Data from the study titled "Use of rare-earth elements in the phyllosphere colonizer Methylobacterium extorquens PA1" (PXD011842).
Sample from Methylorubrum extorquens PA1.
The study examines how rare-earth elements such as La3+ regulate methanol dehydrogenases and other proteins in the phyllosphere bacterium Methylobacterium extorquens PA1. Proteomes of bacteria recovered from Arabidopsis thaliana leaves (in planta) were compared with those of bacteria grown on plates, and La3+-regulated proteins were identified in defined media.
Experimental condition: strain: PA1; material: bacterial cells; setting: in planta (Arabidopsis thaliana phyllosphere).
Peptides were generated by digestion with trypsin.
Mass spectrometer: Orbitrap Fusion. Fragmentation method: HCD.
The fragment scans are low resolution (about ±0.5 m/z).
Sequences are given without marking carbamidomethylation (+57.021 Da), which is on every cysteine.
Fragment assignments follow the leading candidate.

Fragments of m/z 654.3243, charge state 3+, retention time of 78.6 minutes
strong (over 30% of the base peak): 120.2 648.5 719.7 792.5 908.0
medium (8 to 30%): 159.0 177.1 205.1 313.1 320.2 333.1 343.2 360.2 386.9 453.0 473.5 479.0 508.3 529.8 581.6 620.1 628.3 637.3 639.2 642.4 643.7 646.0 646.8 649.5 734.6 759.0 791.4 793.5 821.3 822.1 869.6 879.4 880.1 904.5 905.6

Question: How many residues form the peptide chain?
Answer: Residues: 18.

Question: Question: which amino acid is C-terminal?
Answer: It is lysine (K).

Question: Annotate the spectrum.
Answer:
- y3 +GRK, 360.2
- y4 +I, 473.5
- y7 +GGF, 734.6
- y8 +G, 791.4
- y9 +L, 904.5
- y9++, 453.0
- y11++ +EQ, 581.6
- y12++ +E, 646.0
- y13++ +F, 719.7
- y16++ +DGF, 879.4
- b2 +FG, 205.1
- b3 +D, 320.2
- y3-NH3, 343.2
- b15-H2O++, 792.5
- a2, 177.1
- prec-H2O+++, 648.5
- F immonium, 120.2

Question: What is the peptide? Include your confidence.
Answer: {"FGDGFFEEQLGGGFIGRK": 0.99}